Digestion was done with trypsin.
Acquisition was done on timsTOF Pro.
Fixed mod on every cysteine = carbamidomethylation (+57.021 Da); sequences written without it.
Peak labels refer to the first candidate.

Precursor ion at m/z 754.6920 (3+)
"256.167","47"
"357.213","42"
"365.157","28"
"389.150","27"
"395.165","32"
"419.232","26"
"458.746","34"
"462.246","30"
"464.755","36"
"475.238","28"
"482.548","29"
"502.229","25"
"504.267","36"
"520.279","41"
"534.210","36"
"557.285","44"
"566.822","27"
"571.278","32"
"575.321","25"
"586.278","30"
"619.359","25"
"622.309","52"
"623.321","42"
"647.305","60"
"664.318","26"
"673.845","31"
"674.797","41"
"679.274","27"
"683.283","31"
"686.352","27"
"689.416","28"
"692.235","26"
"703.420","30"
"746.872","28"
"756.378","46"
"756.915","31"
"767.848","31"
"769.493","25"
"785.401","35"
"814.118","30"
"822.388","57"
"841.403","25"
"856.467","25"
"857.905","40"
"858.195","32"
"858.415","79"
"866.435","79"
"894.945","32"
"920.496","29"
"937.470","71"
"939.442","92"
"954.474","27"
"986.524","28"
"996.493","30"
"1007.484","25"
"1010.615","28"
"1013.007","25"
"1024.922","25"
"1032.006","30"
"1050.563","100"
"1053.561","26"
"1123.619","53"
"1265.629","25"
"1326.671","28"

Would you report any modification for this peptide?
None to report.

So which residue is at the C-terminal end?
Arginine (R)

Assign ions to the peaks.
{"475.238": "y3", "622.309": "y4", "866.435": "y6", "937.470": "y7", "1050.563": "y8", "1326.671": "y10", "822.388": "y13++", "857.905": "y14++", "939.442": "y15++", "389.150": "internal-AMGE", "419.232": "internal-ALYA"}

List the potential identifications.
AEALYAMGEFELALMFYHR [99%]

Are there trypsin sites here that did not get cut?
No.

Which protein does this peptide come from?
PLAT domain-containing protein (XAT740_LOCUS1398, A0A813QP44, Adineta ricciae), residues 108 to 126; the same sequence is also encoded elsewhere (other genes: 11).